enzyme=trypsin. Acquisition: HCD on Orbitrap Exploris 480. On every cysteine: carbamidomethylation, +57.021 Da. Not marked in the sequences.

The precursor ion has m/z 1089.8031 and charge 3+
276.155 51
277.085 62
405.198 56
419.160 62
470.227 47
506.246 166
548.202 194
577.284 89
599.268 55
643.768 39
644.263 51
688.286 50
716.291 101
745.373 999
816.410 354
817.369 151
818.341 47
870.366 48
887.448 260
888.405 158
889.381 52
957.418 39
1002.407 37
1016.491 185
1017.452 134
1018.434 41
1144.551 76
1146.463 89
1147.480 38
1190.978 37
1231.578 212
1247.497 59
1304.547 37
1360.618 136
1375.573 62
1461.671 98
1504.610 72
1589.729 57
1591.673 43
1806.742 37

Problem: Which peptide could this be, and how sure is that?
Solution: SAEMEPATAEETGAESSGATESQEAAPAATEEK
Probability: 0.85
Next best: AAEM(ox)EPATAEETGAESSGATESQEAAPAATEEK (confidence 0.05)
Different peptides fit this precursor.

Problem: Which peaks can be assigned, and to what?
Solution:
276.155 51 y2
277.085 62 ?
405.198 56 y3
419.160 62 b4
470.227 47 internal-PATAE
506.246 166 y4
548.202 194 b5
577.284 89 y5
599.268 55 internal-PATAEE
643.768 39 ?
644.263 51 ?
688.286 50 ?
716.291 101 b7
745.373 999 y7
816.410 354 y8
817.369 151 ?
818.341 47 ?
870.366 48 b9-H2O
887.448 260 y9
888.405 158 ?
889.381 52 ?
957.418 39 ?
1002.407 37 ?
1016.491 185 y10
1017.452 134 ?
1018.434 41 ?
1144.551 76 y11
1146.463 89 b11
1147.480 38 ?
1190.978 37 ?
1231.578 212 y12
1247.497 59 ?
1304.547 37 ?
1360.618 136 y13
1375.573 62 b14
1461.671 98 y14
1504.610 72 b15
1589.729 57 y16
1591.673 43 ?
1806.742 37 b19

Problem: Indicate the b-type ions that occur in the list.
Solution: b4, b5, b7, b11, b14, b15 and b19.

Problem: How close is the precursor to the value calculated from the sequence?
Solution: The calculated m/z is 1089.8037, so the error is -0.5 ppm.

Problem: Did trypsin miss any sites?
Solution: Count: 0.